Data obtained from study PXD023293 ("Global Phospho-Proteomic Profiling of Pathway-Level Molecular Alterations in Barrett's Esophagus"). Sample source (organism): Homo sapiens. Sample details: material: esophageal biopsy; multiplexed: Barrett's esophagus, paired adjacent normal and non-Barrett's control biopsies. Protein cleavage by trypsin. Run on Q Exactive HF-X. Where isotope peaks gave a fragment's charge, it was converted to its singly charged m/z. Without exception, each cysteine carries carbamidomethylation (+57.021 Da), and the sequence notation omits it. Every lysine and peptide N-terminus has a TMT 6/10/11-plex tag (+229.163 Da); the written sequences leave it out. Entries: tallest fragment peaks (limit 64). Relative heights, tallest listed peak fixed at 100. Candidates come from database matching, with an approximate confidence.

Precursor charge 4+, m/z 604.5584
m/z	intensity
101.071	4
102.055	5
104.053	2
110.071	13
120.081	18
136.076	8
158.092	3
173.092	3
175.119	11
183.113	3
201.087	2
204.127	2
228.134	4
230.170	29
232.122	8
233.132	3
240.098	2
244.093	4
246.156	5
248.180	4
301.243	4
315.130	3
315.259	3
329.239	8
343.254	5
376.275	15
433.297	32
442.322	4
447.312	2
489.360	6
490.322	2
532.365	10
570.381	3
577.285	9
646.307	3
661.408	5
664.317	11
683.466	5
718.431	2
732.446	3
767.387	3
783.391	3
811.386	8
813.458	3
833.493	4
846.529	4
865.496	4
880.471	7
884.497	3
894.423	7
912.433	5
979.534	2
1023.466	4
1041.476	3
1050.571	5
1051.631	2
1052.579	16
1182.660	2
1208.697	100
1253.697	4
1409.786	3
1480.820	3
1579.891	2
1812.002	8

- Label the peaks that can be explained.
  101.071 Q immonium, 102.055 E immonium, 104.053 M immonium, 120.081 F immonium, 230.170 whole tag, 315.130 internal QAD, 376.275 y1, 433.297 y2, 532.365 y3, 577.285 b3, 646.307 b4-H2O, 661.408 y4, 664.317 b4, 732.446 y5, 783.391 a5, 811.386 b5, 833.493 y6, 894.423 b6-H2O, 912.433 b6, 1023.466 b7-H2O, 1041.476 b7

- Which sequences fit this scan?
  MTDSFTEQADQVTAEVGK
Chance of being right: 99%

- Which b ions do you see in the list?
  b3, b4, b5, b6 and b7.

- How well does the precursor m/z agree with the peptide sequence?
  With a calculated m/z of 604.5583, the error comes to +0.2 ppm.

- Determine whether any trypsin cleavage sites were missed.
  Zero missed sites.